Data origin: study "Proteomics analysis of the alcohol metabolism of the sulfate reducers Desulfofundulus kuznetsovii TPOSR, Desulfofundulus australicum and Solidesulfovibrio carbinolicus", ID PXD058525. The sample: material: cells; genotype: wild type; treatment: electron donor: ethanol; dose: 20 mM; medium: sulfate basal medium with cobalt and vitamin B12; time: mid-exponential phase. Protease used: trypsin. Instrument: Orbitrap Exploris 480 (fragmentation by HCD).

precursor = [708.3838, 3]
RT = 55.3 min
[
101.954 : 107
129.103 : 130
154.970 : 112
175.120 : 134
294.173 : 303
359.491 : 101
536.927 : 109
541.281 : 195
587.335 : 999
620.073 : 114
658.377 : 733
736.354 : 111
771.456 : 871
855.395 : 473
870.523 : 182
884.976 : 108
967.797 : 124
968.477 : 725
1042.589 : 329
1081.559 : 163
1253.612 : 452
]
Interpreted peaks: 175.12 is y1 +R | 587.34 is y5 | 294.17 is y5^2 | 658.38 is y6 +A | 771.46 is y7 +L | 870.52 is y8 +V | 1042.59 is y10 +GD | 855.40 is b8 | 968.48 is b9 +L | 1081.56 is b10 +I | 1253.61 is b12 +GD
Top candidate: FPPSPEAELIGDVLAPMLAR - 90%
Calculated mass: 2122.1133 Da
Explained intensity: 82%
Bond coverage: 8 of 19
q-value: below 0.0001